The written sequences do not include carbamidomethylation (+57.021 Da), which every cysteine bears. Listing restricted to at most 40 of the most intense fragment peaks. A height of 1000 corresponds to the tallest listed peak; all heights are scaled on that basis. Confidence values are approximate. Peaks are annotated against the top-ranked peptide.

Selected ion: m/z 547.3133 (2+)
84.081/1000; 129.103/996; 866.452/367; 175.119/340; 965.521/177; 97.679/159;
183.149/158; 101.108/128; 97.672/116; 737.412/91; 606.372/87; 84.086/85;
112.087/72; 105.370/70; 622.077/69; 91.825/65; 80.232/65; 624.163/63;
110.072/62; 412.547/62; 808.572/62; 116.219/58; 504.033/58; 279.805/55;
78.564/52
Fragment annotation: 175.12 -> y1 +R | 606.37 -> y5 | 737.41 -> y6 +M | 866.45 -> y7 +E | 965.52 -> y8 +V | 101.11 -> a1 | 84.08 -> immonium K-NH3 | 112.09 -> immonium R-NH3
Peptide call: KVEMFVGKR
Posterior probability: 99%
Competing matches: none
Modified residues: none | Molecular formula: C49H84N14O12S | Theoretical neutral mass: 1092.6114 Da | Precursor mass error: +0.6 ppm | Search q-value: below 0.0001 | From protein: Treble clef zinc finger domain-containing protein (LtaPh_3431800, A0A640KTN6) | Protein positions: 80-88 | Organism: Leishmania tarentolae | Observed mass: 1092.612 Da | Residues whose order the peaks leave open: F5-K8

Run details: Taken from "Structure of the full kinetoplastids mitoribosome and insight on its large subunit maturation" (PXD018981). The study covers Leishmania tarentolae and Trypanosoma cruzi cruzi. The digesting enzyme was trypsin. Mass spectrometer: Q Exactive. Fragmentation method: HCD.